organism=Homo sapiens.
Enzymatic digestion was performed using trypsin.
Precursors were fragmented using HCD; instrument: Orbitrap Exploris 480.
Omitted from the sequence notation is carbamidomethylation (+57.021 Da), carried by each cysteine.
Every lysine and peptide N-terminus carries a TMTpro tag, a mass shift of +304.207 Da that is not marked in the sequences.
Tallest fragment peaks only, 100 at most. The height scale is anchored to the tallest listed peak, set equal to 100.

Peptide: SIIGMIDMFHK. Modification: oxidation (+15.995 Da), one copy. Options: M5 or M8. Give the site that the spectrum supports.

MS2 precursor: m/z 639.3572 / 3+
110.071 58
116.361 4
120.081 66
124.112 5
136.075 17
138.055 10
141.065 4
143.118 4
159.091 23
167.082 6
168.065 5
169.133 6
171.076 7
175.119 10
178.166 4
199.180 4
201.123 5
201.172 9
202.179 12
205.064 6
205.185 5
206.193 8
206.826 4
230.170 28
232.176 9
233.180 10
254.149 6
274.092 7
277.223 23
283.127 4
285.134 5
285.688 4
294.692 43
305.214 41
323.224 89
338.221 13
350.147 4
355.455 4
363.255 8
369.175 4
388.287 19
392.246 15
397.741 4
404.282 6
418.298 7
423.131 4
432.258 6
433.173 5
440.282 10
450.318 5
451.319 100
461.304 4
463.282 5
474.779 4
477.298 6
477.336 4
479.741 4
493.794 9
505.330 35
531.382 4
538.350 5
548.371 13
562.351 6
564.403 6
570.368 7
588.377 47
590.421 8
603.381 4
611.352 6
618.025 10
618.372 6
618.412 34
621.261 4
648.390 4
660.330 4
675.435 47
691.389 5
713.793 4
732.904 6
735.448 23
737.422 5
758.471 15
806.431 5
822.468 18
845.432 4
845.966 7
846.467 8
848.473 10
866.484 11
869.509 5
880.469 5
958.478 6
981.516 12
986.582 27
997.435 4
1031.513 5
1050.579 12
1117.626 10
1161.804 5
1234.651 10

Supporting ion data: b5 at 822.468, y5 at 981.516 and b7 at 1050.579. Fit: M5, not M8. site: M5 | peptide: SIIGM(+15.99)IDMFHK.

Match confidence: 0.99
Fragment annotation: 110.071 imm H, 120.081 imm F, 205.064 internal GM(+15.99), 285.134 internal FH, 294.692 y2²⁺, 305.214 intact tag, 392.246 b1, 433.173 internal GM(+15.99)ID, 451.319 y1, 477.336 a2, 505.330 b2, 570.368 y2-H2O, 588.377 y2, 590.421 a3, 618.025 prec-CH4SO³⁺, 618.412 b3, 675.435 b4, 735.448 y3, 758.471 b5-CH4SO, 822.468 b5, 848.473 y4-H2O, 866.484 y4, 981.516 y5, 986.582 b7-CH4SO, 1050.579 b7, 1117.626 b8-CH4SO, 1234.651 y8-CH4SO